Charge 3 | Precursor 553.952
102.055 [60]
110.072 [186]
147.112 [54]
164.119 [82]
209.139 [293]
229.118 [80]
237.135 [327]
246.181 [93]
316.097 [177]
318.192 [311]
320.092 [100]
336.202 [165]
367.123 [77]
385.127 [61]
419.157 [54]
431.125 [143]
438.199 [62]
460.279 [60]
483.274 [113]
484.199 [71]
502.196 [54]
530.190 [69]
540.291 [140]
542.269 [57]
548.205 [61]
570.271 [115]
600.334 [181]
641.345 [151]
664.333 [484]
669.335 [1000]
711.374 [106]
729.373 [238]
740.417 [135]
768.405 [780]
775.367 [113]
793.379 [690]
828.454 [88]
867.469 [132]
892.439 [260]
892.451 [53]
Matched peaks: 147.11 = y1 +K, 246.18 = y2 +V, 460.28 = y4 +DV, 664.33 = y6 +GM(ox), 793.38 = y7 +E, 892.44 = y8 +V, 237.14 = b2 +HV, 336.20 = b3 +V, 483.27 = b4 +F, 540.29 = b5 +G, 669.34 = b6 +E, 768.41 = b7 +V, 867.47 = b8 +V, 600.33 = y6-CH4SO, 729.37 = y7-CH4SO, 775.37 = y7-H2O, 318.19 = b3-H2O, 209.14 = a2, 641.35 = a6, 229.12 = internal EV, 320.09 = internal GM(ox)D, 419.16 = internal GM(ox)DV, 102.06 = Imm-E, 110.07 = Imm-H
Best candidate: HVVFGEVVEGM(ox)DVVK - 0.99
Modifications: oxidation on M11; Formula: C74H118N18O23S; Calculated monoisotopic mass: 1658.8338 Da; Backbone bonds with an ion: 11 of 14; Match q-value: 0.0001; Observed mass: 1658.834 Da

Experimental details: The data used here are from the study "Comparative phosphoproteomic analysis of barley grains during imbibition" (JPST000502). The sample: organism: Hordeum vulgare; strain: Golden Promise; material: embryo; extract: phosphopeptide enrichment (HAMMOC, titania). Proteins were digested with trypsin. MS/MS acquired on TripleTOF 5600.